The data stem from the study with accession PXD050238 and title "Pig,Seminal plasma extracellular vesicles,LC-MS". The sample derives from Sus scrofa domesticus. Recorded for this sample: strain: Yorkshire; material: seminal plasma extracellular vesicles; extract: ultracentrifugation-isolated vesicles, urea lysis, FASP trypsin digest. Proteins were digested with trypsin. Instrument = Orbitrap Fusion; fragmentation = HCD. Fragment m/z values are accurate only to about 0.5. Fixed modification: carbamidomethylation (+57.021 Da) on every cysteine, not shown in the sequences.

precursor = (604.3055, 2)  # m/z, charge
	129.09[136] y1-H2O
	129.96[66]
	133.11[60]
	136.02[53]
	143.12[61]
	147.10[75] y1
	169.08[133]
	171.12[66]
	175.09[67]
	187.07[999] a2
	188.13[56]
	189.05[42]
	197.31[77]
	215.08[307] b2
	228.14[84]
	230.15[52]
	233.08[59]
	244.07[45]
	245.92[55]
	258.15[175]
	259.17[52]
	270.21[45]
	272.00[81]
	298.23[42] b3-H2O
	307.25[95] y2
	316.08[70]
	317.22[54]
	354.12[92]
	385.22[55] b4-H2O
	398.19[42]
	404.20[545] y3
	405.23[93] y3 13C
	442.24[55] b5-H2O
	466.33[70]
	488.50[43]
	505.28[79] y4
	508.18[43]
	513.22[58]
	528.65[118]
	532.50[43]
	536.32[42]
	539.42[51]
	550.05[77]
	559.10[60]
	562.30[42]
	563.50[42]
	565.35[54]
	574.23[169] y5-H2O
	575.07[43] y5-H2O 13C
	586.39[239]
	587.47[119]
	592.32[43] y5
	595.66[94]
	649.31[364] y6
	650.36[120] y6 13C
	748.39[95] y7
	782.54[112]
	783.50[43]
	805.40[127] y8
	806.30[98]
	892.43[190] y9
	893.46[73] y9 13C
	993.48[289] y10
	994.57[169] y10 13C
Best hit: TLTSGVGSTPCK - 99%
Mods: only the fixed ones
Formula: C49H86N14O19S
Protein: N-acetyllactosaminide beta-1,6-N-acetylglucosaminyl-transferase isoform C (A0A480L1P5)
Protein positions: 64-75
Observed mass: 1206.596 Da
Residues the ladder does not order: T1-L2